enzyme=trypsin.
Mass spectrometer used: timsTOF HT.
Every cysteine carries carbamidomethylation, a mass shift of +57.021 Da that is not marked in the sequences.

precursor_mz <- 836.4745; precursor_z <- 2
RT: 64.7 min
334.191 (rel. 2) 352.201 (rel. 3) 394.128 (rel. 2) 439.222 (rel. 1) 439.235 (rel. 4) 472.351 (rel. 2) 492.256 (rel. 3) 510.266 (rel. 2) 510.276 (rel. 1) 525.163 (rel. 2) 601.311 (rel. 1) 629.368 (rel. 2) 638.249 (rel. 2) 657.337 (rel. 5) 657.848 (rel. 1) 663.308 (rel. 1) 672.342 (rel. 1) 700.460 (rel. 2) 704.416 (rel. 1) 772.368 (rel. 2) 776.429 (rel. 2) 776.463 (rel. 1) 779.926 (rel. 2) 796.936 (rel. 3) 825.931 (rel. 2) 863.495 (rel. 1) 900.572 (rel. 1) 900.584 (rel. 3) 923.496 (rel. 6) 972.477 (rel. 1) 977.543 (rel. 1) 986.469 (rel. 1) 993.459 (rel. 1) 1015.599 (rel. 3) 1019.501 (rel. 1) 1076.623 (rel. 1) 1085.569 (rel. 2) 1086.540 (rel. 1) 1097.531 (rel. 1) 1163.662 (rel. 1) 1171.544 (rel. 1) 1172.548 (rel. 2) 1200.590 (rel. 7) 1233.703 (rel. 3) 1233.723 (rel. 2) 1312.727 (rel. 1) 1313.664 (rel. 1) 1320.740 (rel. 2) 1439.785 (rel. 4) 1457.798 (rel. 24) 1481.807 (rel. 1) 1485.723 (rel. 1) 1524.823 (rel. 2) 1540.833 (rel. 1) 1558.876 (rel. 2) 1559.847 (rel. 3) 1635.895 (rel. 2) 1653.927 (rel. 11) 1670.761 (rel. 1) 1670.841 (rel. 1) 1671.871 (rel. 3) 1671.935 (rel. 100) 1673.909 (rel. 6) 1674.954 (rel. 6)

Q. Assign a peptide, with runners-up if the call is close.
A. LTHSAFDSILDIVLK - 99%

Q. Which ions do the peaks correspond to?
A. b3-H2O 334.19, b3 352.20, b4 439.24, y4 472.35, b5-H2O 492.26, b5 510.27, b6 657.34, y6 700.46, b7 772.37, y14 2+ 779.93, y8 900.57, b9 972.48, y9 1015.60, b10 1085.57, b11 1200.59, y11 1233.70, b12 1313.66, y12 1320.74, y13-H2O 1439.79, y13 1457.80, y14-H2O 1540.83, y14 1558.88, prec 1671.94
Probably mixed in: DYDMLIFFSPQGIK (2+), giving b4 525.16, b5 638.25, y7 776.43, y8 923.50